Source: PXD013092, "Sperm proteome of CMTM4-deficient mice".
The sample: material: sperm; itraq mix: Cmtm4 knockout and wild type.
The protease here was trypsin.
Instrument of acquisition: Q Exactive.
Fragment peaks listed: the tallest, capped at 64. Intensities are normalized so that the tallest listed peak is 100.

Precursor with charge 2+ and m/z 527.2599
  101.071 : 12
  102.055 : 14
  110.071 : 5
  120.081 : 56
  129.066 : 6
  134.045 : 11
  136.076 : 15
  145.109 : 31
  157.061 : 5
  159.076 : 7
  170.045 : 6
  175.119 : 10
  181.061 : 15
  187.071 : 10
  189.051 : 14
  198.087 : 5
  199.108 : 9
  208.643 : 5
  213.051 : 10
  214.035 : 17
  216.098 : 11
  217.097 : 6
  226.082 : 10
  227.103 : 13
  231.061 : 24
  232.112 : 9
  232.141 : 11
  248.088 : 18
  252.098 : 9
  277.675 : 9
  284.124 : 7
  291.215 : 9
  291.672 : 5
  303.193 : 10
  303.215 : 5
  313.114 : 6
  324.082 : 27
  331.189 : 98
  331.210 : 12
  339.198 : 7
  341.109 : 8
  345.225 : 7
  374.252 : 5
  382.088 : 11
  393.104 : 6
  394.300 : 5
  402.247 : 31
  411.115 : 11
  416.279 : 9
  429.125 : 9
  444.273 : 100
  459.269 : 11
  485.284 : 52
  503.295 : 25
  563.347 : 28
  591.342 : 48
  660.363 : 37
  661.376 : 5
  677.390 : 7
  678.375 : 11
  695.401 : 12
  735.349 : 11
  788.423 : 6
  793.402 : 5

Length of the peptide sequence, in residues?
7 amino acid residues.

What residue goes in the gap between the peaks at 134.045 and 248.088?
It works out to 114.043, which fits asparagine (N) (residue mass 114.043).

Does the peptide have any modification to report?
Yes. To be listed: an iTRAQ 4-plex tag on the N-terminus.

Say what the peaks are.
101.071 [imm(Q)], 120.081 [imm(F)], 134.045 [y1], 145.109 [intact tag], 198.087 [internal SQ-H2O], 216.098 [internal SQ], 231.061 [y2-NH3], 248.088 [y2], 303.193 [a1], 331.189 [b1], 416.279 [a2], 444.273 [b2], 563.347 [a3], 591.342 [b3], 660.363 [b4-H2O], 678.375 [b4], 788.423 [b5-H2O]

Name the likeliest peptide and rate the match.
[+144.1021]-WIFSQND, probability 98%

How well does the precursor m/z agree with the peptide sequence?
The error is +0.3 ppm, given a calculated m/z of 527.2597.

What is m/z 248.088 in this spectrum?
Ion y2 is the peak at m/z 248.088: the last 2 residues (ND), charge 1+.